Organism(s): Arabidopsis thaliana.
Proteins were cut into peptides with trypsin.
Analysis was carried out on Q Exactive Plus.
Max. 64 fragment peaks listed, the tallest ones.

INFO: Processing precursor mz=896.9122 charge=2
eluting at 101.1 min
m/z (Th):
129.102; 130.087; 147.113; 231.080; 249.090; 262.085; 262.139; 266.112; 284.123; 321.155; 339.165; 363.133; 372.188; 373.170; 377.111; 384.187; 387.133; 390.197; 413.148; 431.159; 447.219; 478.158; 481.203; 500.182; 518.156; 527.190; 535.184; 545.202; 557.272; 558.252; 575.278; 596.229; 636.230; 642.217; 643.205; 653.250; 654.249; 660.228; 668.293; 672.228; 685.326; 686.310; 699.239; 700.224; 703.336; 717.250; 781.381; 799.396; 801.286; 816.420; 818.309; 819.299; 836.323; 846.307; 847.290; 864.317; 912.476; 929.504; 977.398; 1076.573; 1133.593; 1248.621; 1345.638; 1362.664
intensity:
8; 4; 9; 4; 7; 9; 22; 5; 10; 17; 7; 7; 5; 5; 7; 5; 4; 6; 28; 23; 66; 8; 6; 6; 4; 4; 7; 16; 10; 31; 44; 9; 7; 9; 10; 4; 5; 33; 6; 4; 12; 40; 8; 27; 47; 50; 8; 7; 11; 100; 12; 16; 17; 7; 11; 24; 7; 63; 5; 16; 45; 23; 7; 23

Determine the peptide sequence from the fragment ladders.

The neutral mass is 1791.810 Da for the 2+ precursor at m/z 896.9122.

y ions: C-terminus first, starting mass water plus a proton (19.018):
y1 147.113: +128.095 = K
y2 262.139: +115.026 = D
y3 390.197: +128.058 = Q
y4 447.219: +57.022 = G
y5 575.278: +128.059 = Q
y6 703.336: +128.058 = Q
y7 816.420: +113.084 = L/I
y8 929.504: +113.084 = L/I
y9 1076.573: +147.069 = F
y10 1133.593: +57.020 = G
y11 1248.621: +115.028 = D
y12 1362.664: +114.043 = N
Delta mass, final y ion to intact peptide (MH+): 430.15 = residues not identified by this step

b ions read from the N-terminal end; the starting point is a proton (1.007):
b 284.123: +283.116 = possibly P + W
b 431.159: +147.036 = M(+15.99)
b 545.202: +114.043 = N
b 660.228: +115.026 = D
b 717.250: +57.022 = G
b 864.317: +147.067 = F
b 977.398: +113.081 = L/I

Partial sequence: [283.116]M[Oxidation]NDGFLLQQGQDK. Leu and Ile weigh the same, so both are written L.

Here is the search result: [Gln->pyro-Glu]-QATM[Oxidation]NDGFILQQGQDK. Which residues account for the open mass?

- [Gln->pyro-Glu]-QAT: calculated 283.117, observed 283.116
Whole peptide: calculated 1791.810 Da, measured 1791.810.

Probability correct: 0.99
Ions assigned: [(129.102, "y1-H2O"), (130.087, "y1-NH3"), (147.113, "y1"), (231.080, "internal TM[Oxidation]-H2O"), (249.090, "internal TM[Oxidation]"), (262.085, "internal M[Oxidation]N"), (262.139, "y2"), (266.112, "b3-H2O"), (284.123, "b3"), (363.133, "internal TM[Oxidation]N"), (372.188, "y3-H2O"), (373.170, "y3-NH3"), (377.111, "internal M[Oxidation]ND"), (390.197, "y3"), (413.148, "b4-H2O"), (431.159, "b4"), (447.219, "y4"), (478.158, "internal TM[Oxidation]ND"), (481.203, "b5-CH4SO"), (527.190, "b5-H2O"), (545.202, "b5"), (557.272, "y5-H2O"), (558.252, "y5-NH3"), (575.278, "y5"), (596.229, "b6-CH4SO"), (642.217, "b6-H2O"), (643.205, "b6-NH3"), (653.250, "b7-CH4SO"), (660.228, "b6"), (685.326, "y6-H2O"), (686.310, "y6-NH3"), (699.239, "b7-H2O"), (700.224, "b7-NH3"), (703.336, "y6"), (717.250, "b7"), (799.396, "y7-NH3"), (816.420, "y7"), (836.323, "a8"), (846.307, "b8-H2O"), (847.290, "b8-NH3"), (864.317, "b8"), (912.476, "y8-NH3"), (929.504, "y8"), (977.398, "b9"), (1076.573, "y9"), (1133.593, "y10"), (1248.621, "y11"), (1345.638, "y12-NH3"), (1362.664, "y12")]